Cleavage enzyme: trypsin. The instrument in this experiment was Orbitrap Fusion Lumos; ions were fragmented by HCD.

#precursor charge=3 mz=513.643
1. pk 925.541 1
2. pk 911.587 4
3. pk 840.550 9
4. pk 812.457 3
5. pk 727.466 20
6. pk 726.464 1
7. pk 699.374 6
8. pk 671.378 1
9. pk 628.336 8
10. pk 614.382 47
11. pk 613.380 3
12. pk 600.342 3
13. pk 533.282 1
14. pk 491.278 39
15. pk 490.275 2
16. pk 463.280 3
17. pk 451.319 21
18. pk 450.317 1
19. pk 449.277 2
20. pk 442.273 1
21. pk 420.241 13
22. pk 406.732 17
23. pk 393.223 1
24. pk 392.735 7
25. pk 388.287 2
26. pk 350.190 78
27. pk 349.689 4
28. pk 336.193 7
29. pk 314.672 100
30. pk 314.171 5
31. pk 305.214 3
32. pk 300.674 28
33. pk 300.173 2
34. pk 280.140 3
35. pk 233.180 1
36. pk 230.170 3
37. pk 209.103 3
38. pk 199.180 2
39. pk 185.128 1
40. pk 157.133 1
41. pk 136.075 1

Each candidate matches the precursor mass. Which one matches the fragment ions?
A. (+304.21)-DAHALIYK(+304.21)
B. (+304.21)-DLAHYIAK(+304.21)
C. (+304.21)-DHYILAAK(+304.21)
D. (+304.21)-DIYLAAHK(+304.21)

Pick A, (+304.21)-DAHALIYK(+304.21). Ion matches (b and y): 14 for A, 2 for B, 2 for C and 2 for D.

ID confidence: 99%
What each peak is:
  451.319 y1
  614.382 y2
  727.466 y3
  840.550 y4
  911.587 y5
  420.241 b1
  491.278 b2
  628.336 b3
  314.672 b3++
  699.374 b4
  350.190 b4++
  812.457 b5
  406.732 b5++
  925.541 b6
  600.342 a3
  671.378 a4
  157.133 int AL-CO
  185.128 int AL
  209.103 int AH
  280.140 int AHA
  393.223 int AHAL
  136.075 imm Y
  305.214 intact tag